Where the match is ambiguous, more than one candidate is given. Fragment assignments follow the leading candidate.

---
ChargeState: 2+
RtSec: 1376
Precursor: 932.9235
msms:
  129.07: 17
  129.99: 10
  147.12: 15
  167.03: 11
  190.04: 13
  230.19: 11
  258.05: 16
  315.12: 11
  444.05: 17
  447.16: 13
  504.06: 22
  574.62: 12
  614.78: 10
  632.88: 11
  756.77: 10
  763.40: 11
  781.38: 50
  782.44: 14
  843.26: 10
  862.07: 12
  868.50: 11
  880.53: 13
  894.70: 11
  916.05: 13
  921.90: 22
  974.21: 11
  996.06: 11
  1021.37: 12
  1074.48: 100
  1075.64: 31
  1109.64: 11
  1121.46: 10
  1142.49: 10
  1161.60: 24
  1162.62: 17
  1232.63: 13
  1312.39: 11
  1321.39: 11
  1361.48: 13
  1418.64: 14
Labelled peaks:
ion	m/z
y1-H2O	129.07
y1	147.12
b1	190.04
b3	447.16
b4	504.06
y7-H2O	763.40
y7	781.38
y7 13C	782.44
y8	880.53
y10	1074.48
y10 13C	1075.64
y11	1161.60
y11 13C	1162.62
y12	1232.63
y14	1418.64
What it could be:
1) [+42.0106]-M[+15.9949]EQGEASPPVPAEHEAK (prob. 99%)
Modifications: acetylation on the N-terminus and oxidation on M1 | Formula: C78H121N21O30S | Monoisotopic mass: 1863.8309 Da | Share of listed intensity explained: 55% | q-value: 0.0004 | Protein: Rho guanine nucleotide exchange factor 10 (Arhgef10, Q8C033) | Protein positions: 1-17 | Precursor neutral mass: 1863.832 Da | Residues the ladder does not order: E2-Q3, P11-A16

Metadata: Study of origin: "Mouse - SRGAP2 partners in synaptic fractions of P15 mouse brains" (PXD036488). Organism: Mus musculus. Experimental condition: strain: Swiss; material: brain synaptic membrane fraction; time: postnatal day 15; extract: co-immunoprecipitation, on-bead tryptic digest. Proteins were digested with trypsin. MS/MS on Orbitrap Fusion, fragmentation by HCD. Fragments were measured at unit resolution, so match them within 0.5 m/z.